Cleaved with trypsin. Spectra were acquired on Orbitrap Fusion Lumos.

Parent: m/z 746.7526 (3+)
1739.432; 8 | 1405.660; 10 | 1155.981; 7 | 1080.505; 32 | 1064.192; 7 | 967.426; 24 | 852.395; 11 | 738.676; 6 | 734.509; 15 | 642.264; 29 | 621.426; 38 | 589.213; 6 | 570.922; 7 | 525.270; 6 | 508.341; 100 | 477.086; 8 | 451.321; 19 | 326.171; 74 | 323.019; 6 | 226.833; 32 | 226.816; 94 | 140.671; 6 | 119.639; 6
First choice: HFDNQPIDLPLDVLLGK(tmtpro)
Probability correct: 0.99
Also possible: none
Mods: a TMTpro tag on K17
Chemical formula: C97[13C]7H165N23[15N]2O29
Calculated mass: 2237.2381 Da
Error: -0.9 ppm
Explained intensity: 64%
Bond coverage: 9 of 16
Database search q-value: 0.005
Precursor neutral mass: 2237.236 Da
Identified fragments: 451.321 [y1], 508.341 [y2], 621.426 [y3], 734.509 [y4], 642.264 [b5], 852.395 [b7], 967.426 [b8], 1080.505 [b9], 1405.660 [b12], 326.171 [internal PID]